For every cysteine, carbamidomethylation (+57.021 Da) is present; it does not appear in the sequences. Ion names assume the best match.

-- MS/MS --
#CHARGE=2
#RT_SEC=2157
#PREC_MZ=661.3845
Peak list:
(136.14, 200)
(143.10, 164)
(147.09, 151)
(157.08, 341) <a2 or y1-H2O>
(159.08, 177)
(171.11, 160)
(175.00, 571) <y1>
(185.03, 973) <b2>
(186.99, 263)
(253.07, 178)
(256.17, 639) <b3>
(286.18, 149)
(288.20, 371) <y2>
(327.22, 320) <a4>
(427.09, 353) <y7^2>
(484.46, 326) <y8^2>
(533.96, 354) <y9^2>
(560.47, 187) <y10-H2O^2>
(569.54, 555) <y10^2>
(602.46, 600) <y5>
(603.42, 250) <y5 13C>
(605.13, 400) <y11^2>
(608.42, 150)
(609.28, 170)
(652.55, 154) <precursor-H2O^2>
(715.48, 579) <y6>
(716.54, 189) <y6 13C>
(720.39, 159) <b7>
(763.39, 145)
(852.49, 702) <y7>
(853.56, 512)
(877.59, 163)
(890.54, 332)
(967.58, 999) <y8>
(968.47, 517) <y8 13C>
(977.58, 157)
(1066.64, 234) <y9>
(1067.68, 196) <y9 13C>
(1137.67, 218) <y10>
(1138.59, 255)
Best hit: LAAVDHINTVLR
Estimated confidence: 99%
Bonds covered: 9 of 11
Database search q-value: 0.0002
Order taken from the database: N8-V10

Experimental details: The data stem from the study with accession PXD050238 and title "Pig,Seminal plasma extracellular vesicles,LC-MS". Sample organism: Sus scrofa domesticus. Extracellular vesicles isolated from seminal plasma by differential ultracentrifugation and 0.22 µm filtration; lysed in 8 M urea, reduced, alkylated, trypsin-digested by FASP; C18 nano-LC with 12-step separation on Orbitrap Fusion, data-dependent MS/MS. Sample conditions: strain: Yorkshire; material: seminal plasma extracellular vesicles; extract: ultracentrifugation-isolated vesicles, urea lysis, FASP trypsin digest. The proteins were cleaved with trypsin. Instrument: Orbitrap Fusion; fragmentation: HCD. Fragments were measured at unit resolution, so match them within 0.5 m/z.